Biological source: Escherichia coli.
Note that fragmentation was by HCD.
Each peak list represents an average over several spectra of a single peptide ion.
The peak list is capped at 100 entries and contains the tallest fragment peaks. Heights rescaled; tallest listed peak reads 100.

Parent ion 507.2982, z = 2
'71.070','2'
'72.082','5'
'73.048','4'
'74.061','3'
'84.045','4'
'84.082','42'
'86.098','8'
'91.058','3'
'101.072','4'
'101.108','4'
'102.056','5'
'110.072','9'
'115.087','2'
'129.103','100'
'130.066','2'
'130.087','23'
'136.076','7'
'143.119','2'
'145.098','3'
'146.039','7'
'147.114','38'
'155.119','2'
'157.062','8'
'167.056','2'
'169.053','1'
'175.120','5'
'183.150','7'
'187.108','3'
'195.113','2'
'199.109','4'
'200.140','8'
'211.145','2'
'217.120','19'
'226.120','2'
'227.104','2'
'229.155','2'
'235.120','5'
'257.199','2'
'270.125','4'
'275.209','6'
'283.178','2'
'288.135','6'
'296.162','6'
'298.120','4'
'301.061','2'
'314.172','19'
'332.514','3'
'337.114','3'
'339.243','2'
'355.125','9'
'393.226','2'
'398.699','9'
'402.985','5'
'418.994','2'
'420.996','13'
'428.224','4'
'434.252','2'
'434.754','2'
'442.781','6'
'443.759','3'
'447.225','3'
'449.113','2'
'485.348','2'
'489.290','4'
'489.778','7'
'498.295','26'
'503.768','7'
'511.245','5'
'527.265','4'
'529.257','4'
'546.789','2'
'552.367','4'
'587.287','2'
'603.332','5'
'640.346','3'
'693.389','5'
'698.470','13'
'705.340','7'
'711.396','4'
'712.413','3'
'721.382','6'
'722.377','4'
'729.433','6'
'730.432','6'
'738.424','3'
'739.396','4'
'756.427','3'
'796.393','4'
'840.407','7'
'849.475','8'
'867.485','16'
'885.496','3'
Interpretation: EWGRPIKK, probability 0.99
Chemical formula: C47H76N14O11; Calculated mass: 1012.5818 Da; Share of listed intensity explained: 53%; Organism: Escherichia coli; Order not fixed by the main ion series: G3-R4, P5-I6
What each peak is: {"imm(E-H2O)": 84.045, "imm(K-NH3)": 84.082, "imm(L/I)": 86.098, "imm(K)": 101.108, "a1": 102.056, "y1-H2O": 129.103, "y1-NH3": 130.087, "y1": 147.114, "y2-H2O": 257.199, "y2": 275.209, "a2": 288.135, "b2-H2O": 298.120, "internal-PIK": 339.243, "b7(2+)": 434.252, "b7(2+) 13C": 434.754, "y7(2+)": 442.781, "y4": 485.348, "precursor-H2O(2+)": 498.295, "b4-H2O": 511.245, "b4": 529.257, "y6": 698.470, "a6": 711.396, "b6-H2O": 721.382, "b6-NH3": 722.377, "b6": 739.396, "b7-H2O": 849.475, "b7": 867.485}